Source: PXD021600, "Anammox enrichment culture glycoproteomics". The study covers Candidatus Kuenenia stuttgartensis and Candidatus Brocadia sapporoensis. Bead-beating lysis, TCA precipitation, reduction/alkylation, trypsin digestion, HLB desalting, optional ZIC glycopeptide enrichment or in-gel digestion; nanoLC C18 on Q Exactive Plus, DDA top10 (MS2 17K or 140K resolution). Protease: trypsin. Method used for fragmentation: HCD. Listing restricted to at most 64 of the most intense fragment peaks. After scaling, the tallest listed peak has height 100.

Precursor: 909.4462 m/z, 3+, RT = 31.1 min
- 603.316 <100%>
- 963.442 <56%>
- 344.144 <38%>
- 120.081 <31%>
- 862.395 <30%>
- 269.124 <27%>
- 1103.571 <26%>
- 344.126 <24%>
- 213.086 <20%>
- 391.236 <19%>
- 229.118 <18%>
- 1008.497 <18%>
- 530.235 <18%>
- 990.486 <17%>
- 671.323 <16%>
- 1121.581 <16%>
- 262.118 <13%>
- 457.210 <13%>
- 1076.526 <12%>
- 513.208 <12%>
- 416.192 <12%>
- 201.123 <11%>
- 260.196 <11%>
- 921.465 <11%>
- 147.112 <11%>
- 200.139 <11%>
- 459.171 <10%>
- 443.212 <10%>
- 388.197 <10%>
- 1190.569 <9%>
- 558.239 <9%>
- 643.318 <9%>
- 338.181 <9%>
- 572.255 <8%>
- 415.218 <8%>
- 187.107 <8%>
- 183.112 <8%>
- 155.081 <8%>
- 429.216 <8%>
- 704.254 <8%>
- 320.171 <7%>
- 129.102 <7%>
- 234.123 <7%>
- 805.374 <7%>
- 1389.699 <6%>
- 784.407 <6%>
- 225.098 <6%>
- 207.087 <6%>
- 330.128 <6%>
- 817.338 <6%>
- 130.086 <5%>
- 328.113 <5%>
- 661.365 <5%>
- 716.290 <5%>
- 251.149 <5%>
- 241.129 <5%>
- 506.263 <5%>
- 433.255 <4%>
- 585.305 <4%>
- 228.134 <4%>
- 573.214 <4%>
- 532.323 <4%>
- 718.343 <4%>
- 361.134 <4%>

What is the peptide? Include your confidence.
* IDDVEVIHSLPGNFNITGSDPDMLK - confident

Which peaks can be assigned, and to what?
120.081  immonium F
129.102  y1-H2O
130.086  y1-NH3
147.112  y1
155.081  int. PG
200.139  int. NI-CO
201.123  a2
207.087  int. HS-H2O
213.086  int. DP
225.098  int. HS
228.134  int. NI
229.118  b2
234.123  int. NF-CO
251.149  int. IH
260.196  y2
262.118  int. NF
269.124  int. PGN
320.171  int. IHS-H2O
328.113  int. DPD
330.128  int. DDV
338.181  int. IHS
344.126  int. PDM
344.144  b3
361.134  int. TGSD
391.236  y3
415.218  a4
416.192  int. PGNF
443.212  b4
457.210  int. PDML
459.171  int. DDVE
506.263  y4
530.235  int. PGNFN
572.255  b5
585.305  y5-H2O
603.316  y5
643.318  int. PGNFNI
671.323  b6
718.343  y6
784.407  b7
805.374  y7
862.395  y8
921.465  b8
963.442  y9
990.486  b9-H2O
1008.497  b9
1076.526  y10
1103.571  b10-H2O
1121.581  b10
1190.569  y11
1389.699  b13

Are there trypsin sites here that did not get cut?
Missed sites: 0.

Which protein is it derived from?
DUF11 domain-containing protein (KSMBR1_1738, A0A2C9CHK8, Kuenenia stuttgartiensis), residues 125 to 149; it is shared, with other genes numbering 1.

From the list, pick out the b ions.
b2, b3, b4, b5, b6, b7, b8, b9, b10 and b13.